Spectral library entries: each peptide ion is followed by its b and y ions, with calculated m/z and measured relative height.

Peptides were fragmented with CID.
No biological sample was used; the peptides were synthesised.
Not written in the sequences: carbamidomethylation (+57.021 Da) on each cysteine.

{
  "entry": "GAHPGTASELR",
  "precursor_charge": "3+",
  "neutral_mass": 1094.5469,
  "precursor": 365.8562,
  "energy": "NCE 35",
  "mz": [288.161,288.203,504.278,296.646,417.246,252.642,340.162,592.284,175.119,521.247,404.683,261.127,461.225,129.066,266.125,420.199,484.251,415.722,575.315,209.126,679.316,182.092,676.362,733.384,808.358,133.566,830.437],
  "y": [100,100,54,50,48,44,32,18,13,12,10,9,9,7,7,7,6,5,4,2,1,1,1,1,1,1,1],
  "ann": ["y(5)++","y(2)+","y(4)+","b(7)++","y(3)+","y(4)++","b(8)++","b(7)+","y(1)+","b(6)+","b(9)++","b(6)++","b(10)++","b(2)+","b(3)+","b(5)+","y(9)++","y(8)++","y(5)+","y(3)++","b(8)+","b(4)++","y(6)+","y(7)+","b(9)+","b(3)++","y(8)+"]
}

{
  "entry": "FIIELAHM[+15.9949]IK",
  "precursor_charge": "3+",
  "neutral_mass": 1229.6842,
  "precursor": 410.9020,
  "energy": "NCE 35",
  "mz": [485.773,486.255,261.160,542.315,429.231,364.710,728.412,544.291,615.328,374.244,616.370,272.649,503.286,147.113,824.466,857.455,308.168,260.197,204.120,687.408,971.502,412.737,407.232],
  "y": [100,100,9,7,2,2,2,1,1,1,1,1,1,1,1,1,1,1,1,1,1,1,1],
  "ann": ["y(8)++","b(8)++","b(2)+","y(9)++","y(7)++","y(6)++","y(6)+","y(4)+","y(5)+","b(3)+","b(5)+","y(4)++","b(4)+","y(1)+","b(7)+","y(7)+","y(5)++","y(2)+","y(3)++","b(6)+","b(8)+","b(7)++","y(3)+"]
}

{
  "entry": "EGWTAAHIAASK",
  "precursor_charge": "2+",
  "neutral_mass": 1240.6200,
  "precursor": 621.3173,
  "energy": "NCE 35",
  "mz": [869.484,697.399,768.436,528.285,556.796,376.219,489.303,866.416,937.453,1008.490,626.362,435.246,305.182,753.331,545.235,234.145,474.198,373.151,1095.522,548.265,377.169,187.071,384.722,1055.563,349.203,469.230,504.749,313.685,1112.585,616.273],
  "y": [100,91,80,57,40,35,28,22,22,22,21,18,18,13,13,12,12,11,10,10,8,8,6,3,2,2,2,2,1,1],
  "ann": ["y(9)+","y(7)+","y(8)+","y(10)++","y(11)++","y(4)+","y(5)+","b(8)+","b(9)+","b(10)+","y(6)+","y(9)++","y(3)+","b(7)+","b(5)+","y(2)+","b(4)+","b(3)+","b(11)+","b(11)++","b(7)++","b(2)+","y(8)++","y(10)+","y(7)++","b(9)++","b(10)++","y(6)++","y(11)+","b(6)+"]
}

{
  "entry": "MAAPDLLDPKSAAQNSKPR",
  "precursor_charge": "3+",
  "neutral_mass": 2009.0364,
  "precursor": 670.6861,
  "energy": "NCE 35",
  "mz": [868.968,869.943,649.844,592.331,274.122,706.386,820.442,827.397,641.329,940.005,599.286,762.928,871.474,605.810,486.202,712.370,924.450,487.299,543.804,570.292,729.400,805.896,203.085,1183.654,958.506,800.437,400.267,400.722,601.342,705.358,272.172,918.470,371.175,436.241,365.204,244.153,301.174,1139.577,1052.544,1281.651,1524.849],
  "y": [100,22,20,19,9,8,7,7,6,6,5,4,3,3,3,2,2,2,2,2,2,2,2,2,1,1,1,1,1,1,1,1,1,1,1,1,1,1,1,1,1],
  "ann": ["y(16)++","b(17)++","y(12)++","y(11)++","b(3)+","y(13)++","y(15)++","b(8)+","b(13)++","y(18)++","b(6)+","y(14)++","y(8)+","b(12)++","b(5)+","b(7)+","b(9)+","y(4)+","y(10)++","b(11)++","y(6)+","b(16)++","b(2)+","y(11)+","y(9)+","y(7)+","y(3)+","y(7)++","y(5)+","b(14)++","y(2)+","b(18)++","b(4)+","y(8)++","y(6)++","y(4)++","y(5)++","b(11)+","b(10)+","b(13)+","y(14)+"]
}

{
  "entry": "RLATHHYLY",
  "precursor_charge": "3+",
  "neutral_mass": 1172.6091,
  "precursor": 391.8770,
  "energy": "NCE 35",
  "mz": [496.775,440.233,182.081,358.701,579.336,295.165,442.277,458.229,366.677,290.172,417.201,341.230,716.395,595.287,732.346,509.261,879.458,270.192,452.719,171.118],
  "y": [100,42,19,7,2,2,1,1,1,1,1,1,1,1,1,1,1,1,1,1],
  "ann": ["b(8)++","b(7)++","y(1)+","b(6)++","b(5)+","y(2)+","b(4)+","y(3)+","y(5)++","b(5)++","y(6)++","b(3)+","b(6)+","y(4)+","y(5)+","y(8)++","b(7)+","b(2)+","y(7)++","b(3)++"]
}

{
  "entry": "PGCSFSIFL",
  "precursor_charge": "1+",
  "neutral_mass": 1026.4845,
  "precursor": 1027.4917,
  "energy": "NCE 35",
  "mz": [896.397,749.329,713.387,549.213,636.245,315.112,402.144,392.254,479.286,626.355,873.417],
  "y": [100,66,66,37,22,20,9,2,2,1,1],
  "ann": ["b(8)+","b(7)+","y(6)+","b(5)+","b(6)+","b(3)+","b(4)+","y(3)+","y(4)+","y(5)+","y(7)+"]
}

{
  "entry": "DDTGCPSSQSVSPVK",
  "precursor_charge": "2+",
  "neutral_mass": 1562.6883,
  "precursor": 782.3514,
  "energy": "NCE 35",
  "mz": [1015.542,549.161,430.266,667.324,1134.437,616.366,616.801,1221.469,588.290,343.234,831.457,1232.594,744.425,1175.573,948.336,1417.590,733.246,918.489,332.109,508.275,529.334,389.130,820.278,1035.368,724.838,646.214,1318.522,416.232,231.061,246.181,1333.642],
  "y": [100,33,21,14,13,9,9,9,7,6,5,5,4,4,4,4,2,2,2,2,2,1,1,1,1,1,1,1,1,1,1],
  "ann": ["y(10)+","b(5)+","y(4)+","y(13)++","b(11)+","y(6)+","y(12)++","b(12)+","y(11)++","y(3)+","y(8)+","y(12)+","y(7)+","y(11)+","b(9)+","b(14)+","b(7)+","y(9)+","b(3)+","y(10)++","y(5)+","b(4)+","b(8)+","b(10)+","y(14)++","b(6)+","b(13)+","y(8)++","b(2)+","y(2)+","y(13)+"]
}

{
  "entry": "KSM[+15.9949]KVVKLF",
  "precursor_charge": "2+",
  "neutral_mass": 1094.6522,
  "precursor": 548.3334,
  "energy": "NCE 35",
  "mz": [465.794,409.252,484.286,817.496,279.170,967.565,407.265,689.401,506.334,491.265,733.497,590.333,166.086,363.170,880.532,930.581,605.402,367.252,216.134,246.136,345.204,303.205],
  "y": [100,29,23,15,14,13,10,10,4,3,3,2,2,2,2,2,2,1,1,1,1,1],
  "ann": ["b(8)++","b(7)++","y(8)++","b(7)+","y(2)+","y(8)+","y(3)+","b(6)+","y(4)+","b(4)+","y(6)+","b(5)+","y(1)+","b(3)+","y(7)+","b(8)+","y(5)+","y(6)++","b(2)+","b(4)++","b(6)++","y(5)++"]
}

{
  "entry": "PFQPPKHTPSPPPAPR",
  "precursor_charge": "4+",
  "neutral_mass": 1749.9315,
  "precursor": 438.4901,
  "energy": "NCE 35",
  "mz": [317.687,405.549,559.293,537.314,373.187,373.198,395.556,269.161,607.819,634.367,427.907,272.172,470.240,470.251,551.967,467.251,409.730,245.128,343.209,493.930,361.203,175.119,515.777,440.262,344.187,220.634,416.727,526.281,460.253,460.258,721.399,656.346,348.197,311.836,502.944,689.883,933.494,352.858,641.357,695.388,567.293,818.452,832.446,278.154,1030.547,172.108,1117.579],
  "y": [100,91,57,44,18,18,13,10,10,8,8,6,6,6,5,5,4,4,3,3,3,3,3,3,2,2,1,1,1,1,1,1,1,1,1,1,1,1,1,1,1,1,1,1,1,1,1],
  "ann": ["y(6)++","b(11)+++","b(10)++","y(5)+","b(3)+","b(10)+++","y(11)+++","y(5)++","b(11)++","y(6)+","y(12)+++","y(2)+","b(4)+","b(13)+++","y(15)+++","b(8)++","y(8)++","b(2)+","y(3)+","b(14)+++","y(7)++","y(1)+","b(9)++","y(4)+","b(9)+++","y(4)++","b(7)++","b(15)+++","y(9)++","y(13)+++","y(7)+","b(12)++","b(6)++","b(8)+++","y(14)+++","y(13)++","b(8)+","y(10)+++","y(12)++","b(6)+","b(5)+","y(8)+","b(7)+","b(7)+++","b(9)+","y(3)++","b(10)+"]
}